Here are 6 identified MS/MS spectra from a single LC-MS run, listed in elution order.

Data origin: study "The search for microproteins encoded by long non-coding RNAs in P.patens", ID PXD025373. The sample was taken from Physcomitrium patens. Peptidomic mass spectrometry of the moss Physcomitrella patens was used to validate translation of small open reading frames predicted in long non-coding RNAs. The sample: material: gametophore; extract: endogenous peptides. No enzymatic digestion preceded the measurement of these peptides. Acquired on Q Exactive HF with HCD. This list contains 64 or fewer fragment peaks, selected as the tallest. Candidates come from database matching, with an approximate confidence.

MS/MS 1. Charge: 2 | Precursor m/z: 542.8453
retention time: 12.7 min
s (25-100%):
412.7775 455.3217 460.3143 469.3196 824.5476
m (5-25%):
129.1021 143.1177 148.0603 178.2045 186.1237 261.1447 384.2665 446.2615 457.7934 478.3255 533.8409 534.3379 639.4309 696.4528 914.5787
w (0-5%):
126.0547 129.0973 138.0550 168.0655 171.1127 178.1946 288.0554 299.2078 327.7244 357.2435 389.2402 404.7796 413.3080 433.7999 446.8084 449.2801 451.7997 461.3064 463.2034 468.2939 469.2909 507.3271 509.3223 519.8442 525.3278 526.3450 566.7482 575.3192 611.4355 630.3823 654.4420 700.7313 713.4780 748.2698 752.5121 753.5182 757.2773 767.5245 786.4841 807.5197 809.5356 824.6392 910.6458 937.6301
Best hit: AVKRAIGKLE - firm, 98%
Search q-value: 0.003; Protein match: HMA domain-containing protein (LOC112293657, A9SR07); Stretches of unproven order: none
Interpreted peaks:
ion	m/z
a2	143.1177
y1	148.0603
b2	171.1127
int(GK)	186.1237
y2	261.1447
b3	299.2078
y3	389.2402
b8++	412.7775
y4	446.2615
y8-NH3++	449.2801
y8++	457.7934
b9-H2O++	460.3143
b9++	469.3196
y9++	507.3271
b5-NH3	509.3223
b5	526.3450
precursor-H2O++	533.8409
precursor-NH3++	534.3379
a6	611.4355
y6	630.3823
b6	639.4309
b7	696.4528
y7	786.4841
b8-NH3	807.5197
b8	824.5476
y8	914.5787
b9	937.6301

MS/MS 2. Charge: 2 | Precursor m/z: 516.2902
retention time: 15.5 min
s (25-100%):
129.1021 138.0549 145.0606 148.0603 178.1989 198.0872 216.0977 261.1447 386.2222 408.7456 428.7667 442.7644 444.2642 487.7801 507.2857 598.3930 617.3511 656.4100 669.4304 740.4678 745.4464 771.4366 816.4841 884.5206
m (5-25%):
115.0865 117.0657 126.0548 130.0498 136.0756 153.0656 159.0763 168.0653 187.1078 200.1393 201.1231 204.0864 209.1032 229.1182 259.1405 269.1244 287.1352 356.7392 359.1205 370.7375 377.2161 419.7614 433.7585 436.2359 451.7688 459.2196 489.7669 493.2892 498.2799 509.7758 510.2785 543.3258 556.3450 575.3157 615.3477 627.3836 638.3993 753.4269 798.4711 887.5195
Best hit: GSAAKKIDLE - firm, 99%
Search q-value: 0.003; Protein match: Glutaredoxin-dependent peroxiredoxin (LOC112289125, A9RW02); Stretches of unproven order: none
Interpreted peaks:
ion	m/z
a2	117.0657
y1-H2O	130.0498
b2	145.0606
y1	148.0603
int(SA)	159.0763
b3-H2O	198.0872
int(AK)	200.1393
int(ID-CO)	201.1231
b3	216.0977
int(ID)	229.1182
a4	259.1405
y2	261.1447
b4-H2O	269.1244
b4	287.1352
b8-H2O++	377.2161
b8++	386.2222
y7++	408.7456
b9-H2O++	433.7585
b9++	442.7644
y8++	444.2642
y9++	487.7801
precursor-H2O++	507.2857
b6	543.3258
y5	617.3511
b7-H2O	638.3993
b7	656.4100
y6	745.4464
b8-H2O	753.4269
b8	771.4366
y7-H2O	798.4711
y7	816.4841
b9	884.5206
y8	887.5195

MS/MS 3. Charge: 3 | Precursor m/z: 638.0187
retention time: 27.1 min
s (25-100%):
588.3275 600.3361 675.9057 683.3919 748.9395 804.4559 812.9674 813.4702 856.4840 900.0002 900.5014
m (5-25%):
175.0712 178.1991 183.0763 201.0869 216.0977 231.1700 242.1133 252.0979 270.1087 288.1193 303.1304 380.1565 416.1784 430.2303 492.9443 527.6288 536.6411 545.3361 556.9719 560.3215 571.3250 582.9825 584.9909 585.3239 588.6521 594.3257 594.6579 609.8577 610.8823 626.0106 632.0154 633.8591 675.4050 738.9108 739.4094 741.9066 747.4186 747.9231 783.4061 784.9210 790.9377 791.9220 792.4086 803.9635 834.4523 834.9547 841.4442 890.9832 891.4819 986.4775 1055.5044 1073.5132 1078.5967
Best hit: [+42.0106]-ASSQFEGGKVRHKQVVL - firm, 99%
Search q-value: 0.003; Protein match: Enoyl reductase (ER) domain-containing protein (LOC112291856, A0A2K1JJD2); Stretches of unproven order: G7-V15
Interpreted peaks:
ion	m/z
int(SS)	175.0712
b2-H2O	183.0763
b2	201.0869
int(SQ)	216.0977
y2	231.1700
b3-H2O	270.1087
b3	288.1193
int(SSQ)	303.1304
b4	416.1784
y15+++	571.3250
y16+++	600.3361
y11++	610.8823
precursor-H2O+++	632.0154
y12++	675.4050
y12++ 13C	675.9057
y13++	748.9395
y14-H2O++	803.9635
y14-NH3++	804.4559
y14++	812.9674
y14++ 13C	813.4702
b15++	841.4442
y15++	856.4840
b16++	890.9832
y16-NH3++	891.4819
y16++	900.0002
y16++ 13C	900.5014

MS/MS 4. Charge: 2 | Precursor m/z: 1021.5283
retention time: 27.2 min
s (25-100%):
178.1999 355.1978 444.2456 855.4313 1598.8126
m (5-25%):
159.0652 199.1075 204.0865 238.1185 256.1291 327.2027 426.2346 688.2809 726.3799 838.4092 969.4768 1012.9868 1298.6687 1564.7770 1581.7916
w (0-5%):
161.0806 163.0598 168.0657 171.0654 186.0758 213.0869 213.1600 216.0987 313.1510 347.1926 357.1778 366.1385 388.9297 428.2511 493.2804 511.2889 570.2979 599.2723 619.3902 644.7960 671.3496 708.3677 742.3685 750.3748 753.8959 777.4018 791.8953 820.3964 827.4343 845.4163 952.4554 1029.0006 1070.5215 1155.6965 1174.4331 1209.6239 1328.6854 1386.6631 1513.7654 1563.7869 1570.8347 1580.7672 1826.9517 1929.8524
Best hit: VINTTTNPSTKGNNGVPTGVA - good, 90%
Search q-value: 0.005; Protein match: Peptidase M6-like domain-containing protein (LOC112290453, A0A7I4AJ60); Stretches of unproven order: V1-I2, T6-N7, P8-N13, N14-G15, T18-A21
Interpreted peaks:
ion	m/z
int(PT)	199.1075
b2	213.1600
int(NT)	216.0987
int(PTG-H2O)	238.1185
int(PTG)	256.1291
int(TNP)	313.1510
b3	327.2027
y4	347.1926
int(GVPT)	355.1978
y5-H2O	426.2346
b4	428.2511
y5	444.2456
b5-H2O	511.2889
b7-H2O	726.3799
b15++	750.3748
y14	1298.6687
b13	1328.6854
y16	1513.7654
b16-NH3	1581.7916
b16	1598.8126

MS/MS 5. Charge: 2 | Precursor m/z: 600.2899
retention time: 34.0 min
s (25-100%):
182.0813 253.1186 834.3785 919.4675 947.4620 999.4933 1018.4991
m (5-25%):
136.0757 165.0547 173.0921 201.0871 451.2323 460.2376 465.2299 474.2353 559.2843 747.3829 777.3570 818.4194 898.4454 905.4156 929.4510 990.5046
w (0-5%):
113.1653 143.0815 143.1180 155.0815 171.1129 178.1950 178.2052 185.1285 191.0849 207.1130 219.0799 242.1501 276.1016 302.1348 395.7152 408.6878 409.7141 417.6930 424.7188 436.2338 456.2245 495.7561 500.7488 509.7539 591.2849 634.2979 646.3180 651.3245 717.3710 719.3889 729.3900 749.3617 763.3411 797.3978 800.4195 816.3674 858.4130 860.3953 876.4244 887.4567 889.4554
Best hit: AETTRSMGLAY - firm, 99%
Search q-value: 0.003; Protein match: Photosystem I iron-sulfur center (psaC, Q6YXQ2); Stretches of unproven order: A1-E2
Interpreted peaks:
ion	m/z
Y immonium	136.0757
int(GL-CO)	143.1180
int(GL)	171.1129
a2	173.0921
y1	182.0813
int(LA)	185.1285
int(SM-CO)	191.0849
b2	201.0871
int(SM)	219.0799
int(GLA)	242.1501
y2	253.1186
int(SMG)	276.1016
b3	302.1348
b8-H2O++	408.6878
b8++	417.6930
b9-H2O++	465.2299
b9++	474.2353
b10-H2O++	500.7488
b10++	509.7539
b5	559.2843
precursor-H2O++	591.2849
b6	646.3180
a7	749.3617
b7	777.3570
y7	797.3978
b8-H2O	816.3674
b8	834.3785
y8	898.4454
a9	919.4675
b9-H2O	929.4510
b9	947.4620
a10	990.5046
y9	999.4933
b10	1018.4991

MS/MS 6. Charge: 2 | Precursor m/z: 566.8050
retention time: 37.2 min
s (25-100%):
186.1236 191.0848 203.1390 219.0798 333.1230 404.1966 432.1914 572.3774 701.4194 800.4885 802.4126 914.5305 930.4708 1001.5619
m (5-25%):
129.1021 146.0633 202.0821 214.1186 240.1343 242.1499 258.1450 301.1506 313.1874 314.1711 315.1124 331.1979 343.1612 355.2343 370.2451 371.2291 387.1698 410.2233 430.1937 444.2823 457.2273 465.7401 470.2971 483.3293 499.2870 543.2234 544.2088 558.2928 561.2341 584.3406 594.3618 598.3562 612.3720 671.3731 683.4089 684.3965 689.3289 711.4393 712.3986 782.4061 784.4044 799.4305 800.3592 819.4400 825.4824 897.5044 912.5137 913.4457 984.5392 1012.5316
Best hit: MSNVEKIQLA - firm, 99%
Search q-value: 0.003; Protein match: Uncharacterized protein (LOC112291799, A0A2K1JIX3); Stretches of unproven order: L9-A10
Interpreted peaks:
ion	m/z
int(NV-CO)	186.1236
a2	191.0848
int(SN)	202.0821
y2	203.1390
int(NV)	214.1186
b2	219.0798
int(EK-H2O)	240.1343
int(IQ)	242.1499
int(EK)	258.1450
int(SNV)	301.1506
y3-H2O	313.1874
y3-NH3	314.1711
b3-H2O	315.1124
y3	331.1979
b3	333.1230
int(NVE)	343.1612
int(IQL)	355.2343
int(KIQ)	370.2451
int(EKI)	371.2291
a4	404.1966
int(SNVE)	430.1937
b4	432.1914
y4	444.2823
b8-NH3++	457.2273
b8++	465.7401
int(VEKI)	470.2971
int(KIQL)	483.3293
int(EKIQ)	499.2870
b5-H2O	543.2234
b5-NH3	544.2088
precursor-NH3++	558.2928
b5	561.2341
y5	572.3774
y6-H2O	683.4089
y6-NH3	684.3965
b6	689.3289
y6	701.4194
b7-H2O	784.4044
y7	800.4885
b7	802.4126
y8-NH3	897.5044
b8-NH3	913.4457
y8	914.5305
b8	930.4708
y9-NH3	984.5392
y9	1001.5619